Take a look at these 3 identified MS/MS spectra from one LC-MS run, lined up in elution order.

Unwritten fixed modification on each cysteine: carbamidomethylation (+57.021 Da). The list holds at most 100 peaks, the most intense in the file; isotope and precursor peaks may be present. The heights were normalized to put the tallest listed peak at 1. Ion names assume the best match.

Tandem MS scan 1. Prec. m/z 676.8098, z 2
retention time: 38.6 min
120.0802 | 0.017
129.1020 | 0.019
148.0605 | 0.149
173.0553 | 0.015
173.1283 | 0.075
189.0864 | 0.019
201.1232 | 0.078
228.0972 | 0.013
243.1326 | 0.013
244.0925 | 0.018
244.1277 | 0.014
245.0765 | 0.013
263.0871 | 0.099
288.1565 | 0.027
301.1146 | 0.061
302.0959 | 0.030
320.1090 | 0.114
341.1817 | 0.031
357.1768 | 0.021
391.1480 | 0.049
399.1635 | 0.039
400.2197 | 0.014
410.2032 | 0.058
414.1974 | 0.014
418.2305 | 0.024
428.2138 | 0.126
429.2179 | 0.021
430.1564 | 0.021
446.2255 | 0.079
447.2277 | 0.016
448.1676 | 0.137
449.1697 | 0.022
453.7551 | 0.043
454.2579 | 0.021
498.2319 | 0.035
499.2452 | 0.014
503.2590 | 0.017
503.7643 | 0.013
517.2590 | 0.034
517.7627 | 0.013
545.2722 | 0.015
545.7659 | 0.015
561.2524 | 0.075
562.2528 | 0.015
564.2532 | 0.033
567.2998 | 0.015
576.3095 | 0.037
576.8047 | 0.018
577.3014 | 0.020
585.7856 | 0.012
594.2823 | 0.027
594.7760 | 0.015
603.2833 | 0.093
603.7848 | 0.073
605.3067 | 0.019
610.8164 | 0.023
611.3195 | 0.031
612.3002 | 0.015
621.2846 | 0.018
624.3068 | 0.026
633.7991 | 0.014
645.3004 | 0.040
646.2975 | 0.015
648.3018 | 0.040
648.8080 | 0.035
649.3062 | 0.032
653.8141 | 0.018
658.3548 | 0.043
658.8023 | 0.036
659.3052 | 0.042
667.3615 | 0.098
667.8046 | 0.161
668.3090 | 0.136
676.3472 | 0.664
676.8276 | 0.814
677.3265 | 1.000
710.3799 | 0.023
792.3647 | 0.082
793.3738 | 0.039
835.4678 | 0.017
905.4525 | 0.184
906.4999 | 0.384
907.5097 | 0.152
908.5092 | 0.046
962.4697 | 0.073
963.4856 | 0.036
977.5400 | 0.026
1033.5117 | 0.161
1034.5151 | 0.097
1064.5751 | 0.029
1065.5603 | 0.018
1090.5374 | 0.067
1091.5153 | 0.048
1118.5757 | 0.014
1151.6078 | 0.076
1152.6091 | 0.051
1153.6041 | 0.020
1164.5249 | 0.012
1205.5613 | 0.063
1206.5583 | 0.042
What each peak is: 148.0605 (y1 +E), 263.0871 (y2 +D), 320.1090 (y3 +G), 391.1480 (y4 +A), 448.1676 (y5 +G), 561.2524 (y6 +L), 1164.5249 (y11), 189.0864 (b2 +ST), 498.2319 (b5 +TAH), 645.3004 (b6 +F), 792.3647 (b7 +F), 905.4525 (b8 +L), 962.4697 (b9 +G), 1033.5117 (b10 +A), 517.2590 (b10++), 1090.5374 (b11 +G), 545.7659 (b11++), 1205.5613 (b12 +D), 603.2833 (b12++), 245.0765 (y2-H2O), 302.0959 (y3-H2O), 430.1564 (y5-H2O), 594.2823 (b12-H2O++), 667.8046 (precursor-H2O++), 173.0553 (int GD), 244.0925 (int AGD), 301.1146 (int GAGD), 120.0802 (imm(F)), 449.1697 (y5 iso1), 517.7627 (b10++ iso1), 562.2528 (y6 iso1), 603.7848 (b12++ iso1), 668.3090 (precursor-H2O++ iso1), 793.3738 (b7 iso1), 1034.5151 (b10 iso1), 1206.5583 (b12 iso1)
Best hit: STTAHFFLGAGDE
How sure: 0.99

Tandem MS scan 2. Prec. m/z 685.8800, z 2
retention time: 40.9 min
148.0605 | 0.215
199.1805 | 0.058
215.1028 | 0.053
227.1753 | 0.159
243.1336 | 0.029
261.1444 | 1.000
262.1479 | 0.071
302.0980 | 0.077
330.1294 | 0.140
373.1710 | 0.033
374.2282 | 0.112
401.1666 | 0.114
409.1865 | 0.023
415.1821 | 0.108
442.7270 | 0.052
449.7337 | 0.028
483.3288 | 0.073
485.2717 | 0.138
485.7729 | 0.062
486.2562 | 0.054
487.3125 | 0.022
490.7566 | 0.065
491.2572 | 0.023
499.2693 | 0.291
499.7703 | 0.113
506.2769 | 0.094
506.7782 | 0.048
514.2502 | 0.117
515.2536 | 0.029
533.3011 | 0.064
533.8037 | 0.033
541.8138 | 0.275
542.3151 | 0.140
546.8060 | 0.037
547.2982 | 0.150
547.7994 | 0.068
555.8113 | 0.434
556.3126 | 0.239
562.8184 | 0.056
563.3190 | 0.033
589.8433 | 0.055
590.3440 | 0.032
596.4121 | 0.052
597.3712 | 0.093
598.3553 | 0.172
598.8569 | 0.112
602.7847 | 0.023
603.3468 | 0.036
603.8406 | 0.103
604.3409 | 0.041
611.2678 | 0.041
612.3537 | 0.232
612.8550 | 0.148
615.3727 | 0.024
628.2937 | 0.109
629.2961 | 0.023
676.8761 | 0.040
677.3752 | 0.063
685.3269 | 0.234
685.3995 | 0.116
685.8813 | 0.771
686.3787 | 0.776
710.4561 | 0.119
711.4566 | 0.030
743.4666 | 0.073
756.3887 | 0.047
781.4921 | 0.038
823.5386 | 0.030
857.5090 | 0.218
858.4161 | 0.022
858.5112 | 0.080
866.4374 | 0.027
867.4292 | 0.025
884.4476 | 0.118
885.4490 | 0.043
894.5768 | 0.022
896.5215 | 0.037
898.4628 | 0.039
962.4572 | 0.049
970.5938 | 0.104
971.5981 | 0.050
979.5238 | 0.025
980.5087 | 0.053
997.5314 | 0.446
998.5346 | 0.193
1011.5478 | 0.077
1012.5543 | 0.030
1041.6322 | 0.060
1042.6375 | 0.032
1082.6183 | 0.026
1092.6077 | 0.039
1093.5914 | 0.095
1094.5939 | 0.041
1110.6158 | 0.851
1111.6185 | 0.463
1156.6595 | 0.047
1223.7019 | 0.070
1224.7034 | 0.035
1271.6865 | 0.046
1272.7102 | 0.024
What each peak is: 148.0605 (y1 +E), 261.1444 (y2 +L), 374.2282 (y3 +L), 487.3125 (y4 +L), 615.3727 (y5 +Q), 743.4666 (y6 +K), 857.5090 (y7 +N), 970.5938 (y8 +L), 1041.6322 (y9 +A), 1156.6595 (y10 +D), 1271.6865 (y11 +D), 215.1028 (b2 +VD), 330.1294 (b3 +D), 401.1666 (b4 +A), 514.2502 (b5 +L), 628.2937 (b6 +N), 756.3887 (b7 +K), 884.4476 (b8 +Q), 442.7270 (b8++), 997.5314 (b9 +L), 499.2693 (b9++), 1110.6158 (b10 +L), 555.8113 (b10++), 1223.7019 (b11 +L), 612.3537 (b11++), 243.1336 (y2-H2O), 611.2678 (b6-NH3), 866.4374 (b8-H2O), 979.5238 (b9-H2O), 980.5087 (b9-NH3), 490.7566 (b9-NH3++), 1092.6077 (b10-H2O), 1093.5914 (b10-NH3), 546.8060 (b10-H2O++), 547.2982 (b10-NH3++), 603.3468 (b11-H2O++), 603.8406 (b11-NH3++), 373.1710 (a4), 486.2562 (a5), 1082.6183 (a10), 676.8761 (precursor-H2O++), 685.8813 (precursor++), 199.1805 (int LL-CO), 227.1753 (int LL), 302.0980 (int DDA), 415.1821 (int DDAL), 483.3288 (int KQLL), 262.1479 (y2 iso1), 491.2572 (b9-NH3++ iso1), 499.7703 (b9++ iso1), 515.2536 (b5 iso1), 547.7994 (b10-NH3++ iso1), 556.3126 (b10++ iso1), 604.3409 (b11-NH3++ iso1), 612.8550 (b11++ iso1), 629.2961 (b6 iso1), 677.3752 (precursor-H2O++ iso1), 686.3787 (precursor++ iso1), 858.5112 (y7 iso1), 885.4490 (b8 iso1), 971.5981 (y8 iso1), 998.5346 (b9 iso1), 1042.6375 (y9 iso1), 1094.5939 (b10-NH3 iso1), 1111.6185 (b10 iso1), 1224.7034 (b11 iso1)
Best hit: VDDALNKQLLLE
How sure: 0.99

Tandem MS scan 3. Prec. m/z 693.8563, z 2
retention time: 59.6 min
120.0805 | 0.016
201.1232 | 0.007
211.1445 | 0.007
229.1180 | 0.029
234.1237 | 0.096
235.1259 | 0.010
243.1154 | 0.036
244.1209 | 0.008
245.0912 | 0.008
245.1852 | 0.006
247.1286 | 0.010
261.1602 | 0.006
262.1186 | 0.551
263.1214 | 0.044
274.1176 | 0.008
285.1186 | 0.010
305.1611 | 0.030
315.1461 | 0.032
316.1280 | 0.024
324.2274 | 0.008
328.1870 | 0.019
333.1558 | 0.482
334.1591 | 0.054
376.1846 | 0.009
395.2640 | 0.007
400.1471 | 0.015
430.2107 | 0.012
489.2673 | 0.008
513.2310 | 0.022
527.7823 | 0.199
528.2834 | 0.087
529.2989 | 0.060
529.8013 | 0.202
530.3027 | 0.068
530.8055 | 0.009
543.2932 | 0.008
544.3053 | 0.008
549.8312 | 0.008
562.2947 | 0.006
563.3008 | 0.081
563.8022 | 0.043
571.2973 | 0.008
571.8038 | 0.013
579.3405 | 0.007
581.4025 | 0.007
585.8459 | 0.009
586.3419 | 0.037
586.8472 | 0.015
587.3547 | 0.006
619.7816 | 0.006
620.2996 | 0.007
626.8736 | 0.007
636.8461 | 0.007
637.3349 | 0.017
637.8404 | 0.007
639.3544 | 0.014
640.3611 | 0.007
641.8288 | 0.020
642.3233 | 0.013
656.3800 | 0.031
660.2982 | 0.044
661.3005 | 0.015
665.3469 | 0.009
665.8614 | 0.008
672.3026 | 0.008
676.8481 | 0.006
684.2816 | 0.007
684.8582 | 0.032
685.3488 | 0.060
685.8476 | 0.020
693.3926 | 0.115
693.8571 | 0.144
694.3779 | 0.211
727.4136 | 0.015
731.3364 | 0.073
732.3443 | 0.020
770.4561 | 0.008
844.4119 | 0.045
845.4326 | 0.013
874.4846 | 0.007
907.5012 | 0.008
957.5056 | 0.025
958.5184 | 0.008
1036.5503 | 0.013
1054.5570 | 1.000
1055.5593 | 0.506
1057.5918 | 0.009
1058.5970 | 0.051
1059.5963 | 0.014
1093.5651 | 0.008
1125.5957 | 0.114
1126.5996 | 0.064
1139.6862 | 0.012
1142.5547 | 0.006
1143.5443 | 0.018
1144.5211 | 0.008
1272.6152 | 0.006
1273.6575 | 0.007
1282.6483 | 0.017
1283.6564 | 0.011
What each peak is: 285.1186 (y2 +HE), 400.1471 (y3 +D), 513.2310 (y4 +L), 660.2982 (y5 +F), 731.3364 (y6 +A), 957.5056 (y8 +IL), 1054.5570 (y9 +P), 527.7823 (y9++), 1125.5957 (y10 +A), 563.3008 (y10++), 262.1186 (b2 +NF), 333.1558 (b3 +A), 430.2107 (b4 +P), 543.2932 (b5 +I), 656.3800 (b6 +L), 727.4136 (b7 +A), 874.4846 (b8 +F), 1036.5503 (y9-H2O), 245.0912 (b2-NH3), 315.1461 (b3-H2O), 316.1280 (b3-NH3), 639.3544 (b6-NH3), 234.1237 (a2), 305.1611 (a3), 684.8582 (precursor-H2O++), 685.3488 (precursor-NH3++), 693.8571 (precursor++), 201.1232 (int LD-CO), 211.1445 (int PI), 229.1180 (int LD), 261.1602 (int FL), 324.2274 (int PIL), 376.1846 (int FLD), 395.2640 (int APIL), 120.0805 (imm(F)), 235.1259 (a2 iso1), 263.1214 (b2 iso1), 334.1591 (b3 iso1), 528.2834 (y9++ iso1), 563.8022 (y10++ iso1), 640.3611 (b6-NH3 iso1), 661.3005 (y5 iso1), 685.8476 (precursor-NH3++ iso1), 732.3443 (y6 iso1), 1055.5593 (y9 iso1), 1126.5996 (y10 iso1)
Best hit: NFAPILAFLDHE
How sure: 0.99

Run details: Sample conditions: run type: standard. The technique used to fragment the peptides was HCD. The sample consists of synthetic peptides.